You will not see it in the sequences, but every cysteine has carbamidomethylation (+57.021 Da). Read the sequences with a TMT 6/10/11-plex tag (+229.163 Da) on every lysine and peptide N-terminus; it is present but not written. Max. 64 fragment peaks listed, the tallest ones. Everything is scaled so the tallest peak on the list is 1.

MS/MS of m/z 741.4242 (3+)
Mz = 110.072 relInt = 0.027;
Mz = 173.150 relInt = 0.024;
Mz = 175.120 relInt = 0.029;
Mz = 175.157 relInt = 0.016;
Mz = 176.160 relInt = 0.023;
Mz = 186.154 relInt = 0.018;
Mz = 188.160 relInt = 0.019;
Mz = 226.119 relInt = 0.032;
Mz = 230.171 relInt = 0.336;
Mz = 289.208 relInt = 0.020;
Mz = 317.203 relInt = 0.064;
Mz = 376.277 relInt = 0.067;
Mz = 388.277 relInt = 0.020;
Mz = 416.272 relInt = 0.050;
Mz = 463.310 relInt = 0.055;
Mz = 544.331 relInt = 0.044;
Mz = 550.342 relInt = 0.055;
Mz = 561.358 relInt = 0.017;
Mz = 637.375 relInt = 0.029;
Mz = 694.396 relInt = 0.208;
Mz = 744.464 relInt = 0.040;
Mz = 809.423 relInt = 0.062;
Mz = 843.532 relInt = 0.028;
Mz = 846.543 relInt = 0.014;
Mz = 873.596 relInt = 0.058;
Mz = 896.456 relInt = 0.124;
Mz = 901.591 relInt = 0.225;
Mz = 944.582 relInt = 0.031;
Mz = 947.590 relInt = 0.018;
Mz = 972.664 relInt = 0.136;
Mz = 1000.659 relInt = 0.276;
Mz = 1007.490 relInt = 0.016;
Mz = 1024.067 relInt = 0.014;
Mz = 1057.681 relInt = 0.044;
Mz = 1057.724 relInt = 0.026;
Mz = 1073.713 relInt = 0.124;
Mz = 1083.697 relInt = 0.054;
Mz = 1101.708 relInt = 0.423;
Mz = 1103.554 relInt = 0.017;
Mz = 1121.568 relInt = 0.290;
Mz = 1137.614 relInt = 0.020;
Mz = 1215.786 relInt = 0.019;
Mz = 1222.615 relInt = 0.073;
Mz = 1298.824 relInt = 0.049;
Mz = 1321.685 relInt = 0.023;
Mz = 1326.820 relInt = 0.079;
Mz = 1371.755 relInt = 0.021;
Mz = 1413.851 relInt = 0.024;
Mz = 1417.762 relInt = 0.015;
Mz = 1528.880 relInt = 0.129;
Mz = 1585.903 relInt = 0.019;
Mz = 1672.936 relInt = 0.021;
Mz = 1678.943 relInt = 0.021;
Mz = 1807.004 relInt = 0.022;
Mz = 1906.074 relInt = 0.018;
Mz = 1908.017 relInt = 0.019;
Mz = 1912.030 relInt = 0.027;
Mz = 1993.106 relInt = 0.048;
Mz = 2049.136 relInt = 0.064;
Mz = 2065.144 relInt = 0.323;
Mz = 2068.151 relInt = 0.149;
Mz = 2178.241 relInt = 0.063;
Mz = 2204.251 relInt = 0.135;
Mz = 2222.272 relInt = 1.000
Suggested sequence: SVQKVTPQSDGSSSK (firm)
Modifications: only the fixed ones
Chemical formula: C86[13C]12H167N22[15N]3O32
Theoretical neutral mass: 2221.2523 Da
Error: -0.7 ppm
Explained intensity: 77%
Bond coverage: 13 of 14
Source protein: Heat shock 70 kDa protein 4 (HSPA4, P34932)
Position in protein: 463-477
Organism: Homo sapiens
Observed mass: 2221.251 Da
Peptide ends: one end was not made by the enzyme
Order not shown by the fragments: P7-Q8
What each peak is:
Mz = 110.072 relInt = 0.027 annotation = ?;
Mz = 173.150 relInt = 0.024 annotation = ?;
Mz = 175.120 relInt = 0.029 annotation = ?;
Mz = 175.157 relInt = 0.016 annotation = ?;
Mz = 176.160 relInt = 0.023 annotation = ?;
Mz = 186.154 relInt = 0.018 annotation = ?;
Mz = 188.160 relInt = 0.019 annotation = ?;
Mz = 226.119 relInt = 0.032 annotation = int(PQ);
Mz = 230.171 relInt = 0.336 annotation = intact tag;
Mz = 289.208 relInt = 0.020 annotation = a1;
Mz = 317.203 relInt = 0.064 annotation = b1;
Mz = 376.277 relInt = 0.067 annotation = y1;
Mz = 388.277 relInt = 0.020 annotation = a2;
Mz = 416.272 relInt = 0.050 annotation = b2;
Mz = 463.310 relInt = 0.055 annotation = y2;
Mz = 544.331 relInt = 0.044 annotation = b3;
Mz = 550.342 relInt = 0.055 annotation = y3;
Mz = 561.358 relInt = 0.017 annotation = ?;
Mz = 637.375 relInt = 0.029 annotation = y4;
Mz = 694.396 relInt = 0.208 annotation = y5;
Mz = 744.464 relInt = 0.040 annotation = ?;
Mz = 809.423 relInt = 0.062 annotation = y6;
Mz = 843.532 relInt = 0.028 annotation = ?;
Mz = 846.543 relInt = 0.014 annotation = ?;
Mz = 873.596 relInt = 0.058 annotation = a4;
Mz = 896.456 relInt = 0.124 annotation = y7;
Mz = 901.591 relInt = 0.225 annotation = b4;
Mz = 944.582 relInt = 0.031 annotation = ?;
Mz = 947.590 relInt = 0.018 annotation = ?;
Mz = 972.664 relInt = 0.136 annotation = a5;
Mz = 1000.659 relInt = 0.276 annotation = b5;
Mz = 1007.490 relInt = 0.016 annotation = y8-NH3;
Mz = 1024.067 relInt = 0.014 annotation = ?;
Mz = 1057.681 relInt = 0.044 annotation = ?;
Mz = 1057.724 relInt = 0.026 annotation = ?;
Mz = 1073.713 relInt = 0.124 annotation = a6;
Mz = 1083.697 relInt = 0.054 annotation = b6-H2O;
Mz = 1101.708 relInt = 0.423 annotation = b6;
Mz = 1103.554 relInt = 0.017 annotation = y9-H2O;
Mz = 1121.568 relInt = 0.290 annotation = y9;
Mz = 1137.614 relInt = 0.020 annotation = ?;
Mz = 1215.786 relInt = 0.019 annotation = ?;
Mz = 1222.615 relInt = 0.073 annotation = y10;
Mz = 1298.824 relInt = 0.049 annotation = a8;
Mz = 1321.685 relInt = 0.023 annotation = y11;
Mz = 1326.820 relInt = 0.079 annotation = b8;
Mz = 1371.755 relInt = 0.021 annotation = ?;
Mz = 1413.851 relInt = 0.024 annotation = b9;
Mz = 1417.762 relInt = 0.015 annotation = ?;
Mz = 1528.880 relInt = 0.129 annotation = b10;
Mz = 1585.903 relInt = 0.019 annotation = b11;
Mz = 1672.936 relInt = 0.021 annotation = b12;
Mz = 1678.943 relInt = 0.021 annotation = y12;
Mz = 1807.004 relInt = 0.022 annotation = y13;
Mz = 1906.074 relInt = 0.018 annotation = y14;
Mz = 1908.017 relInt = 0.019 annotation = ?;
Mz = 1912.030 relInt = 0.027 annotation = ?;
Mz = 1993.106 relInt = 0.048 annotation = ?;
Mz = 2049.136 relInt = 0.064 annotation = ?;
Mz = 2065.144 relInt = 0.323 annotation = ?;
Mz = 2068.151 relInt = 0.149 annotation = ?;
Mz = 2178.241 relInt = 0.063 annotation = ?;
Mz = 2204.251 relInt = 0.135 annotation = ?;
Mz = 2222.272 relInt = 1.000 annotation = prec

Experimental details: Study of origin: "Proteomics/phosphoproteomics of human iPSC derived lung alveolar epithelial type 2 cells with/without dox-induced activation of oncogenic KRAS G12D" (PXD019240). This sample is of Homo sapiens origin. Sample conditions: strain: iPSC line with NKX2-1 GFP and SFTPC tdTomato reporters; material: iPSC-derived alveolar epithelial type 2 cells; genotype: doxycycline-inducible KRAS G12D in AAVS1; extract: whole proteome; tmt mix: doxycycline vs vehicle. Peptides were generated by digestion with trypsin. Data were collected on Q Exactive HF-X. Where isotope peaks gave a fragment's charge, it was converted to its singly charged m/z.